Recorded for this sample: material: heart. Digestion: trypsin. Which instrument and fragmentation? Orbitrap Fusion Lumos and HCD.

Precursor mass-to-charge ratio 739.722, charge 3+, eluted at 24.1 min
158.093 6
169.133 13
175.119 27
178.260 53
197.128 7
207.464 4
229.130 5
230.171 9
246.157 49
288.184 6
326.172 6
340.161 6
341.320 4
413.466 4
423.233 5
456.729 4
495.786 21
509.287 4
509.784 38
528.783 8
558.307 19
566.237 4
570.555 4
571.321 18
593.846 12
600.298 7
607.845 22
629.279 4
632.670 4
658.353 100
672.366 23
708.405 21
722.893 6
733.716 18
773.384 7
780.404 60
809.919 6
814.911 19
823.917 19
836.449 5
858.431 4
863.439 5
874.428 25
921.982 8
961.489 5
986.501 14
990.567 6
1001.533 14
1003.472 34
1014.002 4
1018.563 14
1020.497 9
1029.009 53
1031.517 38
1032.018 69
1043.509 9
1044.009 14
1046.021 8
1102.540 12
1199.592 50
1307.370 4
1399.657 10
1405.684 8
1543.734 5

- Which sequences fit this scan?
  [+304.2071]-NRVGTGEPVETDSPVEAR (confidence 99%)

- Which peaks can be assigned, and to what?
  y1 = 175.119, y2 = 246.157, y5 = 571.321, y6 = 658.353, y7 = 773.384, y8 = 874.428, y9 = 1003.472, y10 = 1102.540, y11 = 1199.592, y11²⁺ = 600.298, y15 = 1543.734, b2²⁺ = 288.184, b7 = 1018.563, b7²⁺ = 509.784, b8²⁺ = 558.307, b9²⁺ = 607.845, b10²⁺ = 672.366, b11²⁺ = 722.893, b12²⁺ = 780.404, b13²⁺ = 823.917, b15²⁺ = 921.982, b16²⁺ = 986.501, y1-NH3 = 158.093, y2-NH3 = 229.130, b7-NH3 = 1001.533, b13-H2O²⁺ = 814.911, b14-H2O²⁺ = 863.439, a7 = 990.567, p-H2O³⁺ = 733.716, internal PV-CO = 169.133, internal PV = 197.128, internal EPV = 326.172, internal PVETDS = 629.279

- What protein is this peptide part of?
  Titin (Ttn, A2ASS6), residues 14957 to 14974.

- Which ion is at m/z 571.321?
  The m/z 571.321 peak is y5, meaning the last 5 residues (PVEAR), charge 1+.

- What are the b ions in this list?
  b2, b7, b8, b9, b10, b11, b12, b13, b15 and b16.